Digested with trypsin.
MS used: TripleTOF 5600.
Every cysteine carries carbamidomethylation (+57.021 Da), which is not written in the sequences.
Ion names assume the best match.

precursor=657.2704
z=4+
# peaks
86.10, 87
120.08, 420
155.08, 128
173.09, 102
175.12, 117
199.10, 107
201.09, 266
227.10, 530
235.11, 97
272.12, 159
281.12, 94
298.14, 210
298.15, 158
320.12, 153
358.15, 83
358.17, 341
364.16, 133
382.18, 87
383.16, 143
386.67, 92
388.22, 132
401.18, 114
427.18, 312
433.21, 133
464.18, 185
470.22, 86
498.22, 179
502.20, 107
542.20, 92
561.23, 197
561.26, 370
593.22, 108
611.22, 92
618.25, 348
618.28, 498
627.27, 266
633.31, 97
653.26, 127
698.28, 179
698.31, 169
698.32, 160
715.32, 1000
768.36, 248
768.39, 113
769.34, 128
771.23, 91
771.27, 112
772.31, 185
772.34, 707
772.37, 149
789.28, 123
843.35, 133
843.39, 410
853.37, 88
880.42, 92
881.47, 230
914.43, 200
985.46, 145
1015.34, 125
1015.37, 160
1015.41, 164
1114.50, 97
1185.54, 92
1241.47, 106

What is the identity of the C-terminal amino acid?
Arginine (R)

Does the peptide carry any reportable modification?
No, nothing to report.

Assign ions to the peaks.
175.12 (y1), 561.23 (y4), 281.12 (y4²⁺), 618.28 (y5), 715.32 (y6), 358.17 (y6²⁺), 772.34 (y7), 386.67 (y7²⁺), 843.39 (y8), 914.43 (y9), 985.46 (y10), 1114.50 (y11), 1185.54 (y12), 235.11 (b2), 382.18 (b3), 542.20 (b4), 789.28 (b6), 1015.37 (b8), 1241.47 (b10), 272.12 (y4-H2O²⁺), 698.28 (y6-NH3), 771.27 (b6-H2O), 155.08 (int(GP)), 173.09 (int(EA-CO)), 201.09 (int(EA)), 427.18 (int(EPEA)), 498.22 (int(PEAEA)), 627.27 (int(PEAEAE)), 120.08 (immonium F)

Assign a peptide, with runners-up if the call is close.
FSFCCSPEPEAEAEAAAGPGPCER [very strong]

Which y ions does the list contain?
y1, y4, y5, y6, y7, y8, y9, y10, y11 and y12.

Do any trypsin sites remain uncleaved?
No missed sites.

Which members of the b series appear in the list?
b2, b3, b4, b6, b8 and b10.

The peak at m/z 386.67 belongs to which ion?
Ion y7²⁺ is the peak at m/z 386.67: the last 7 residues (GPGPCER), charge 2+.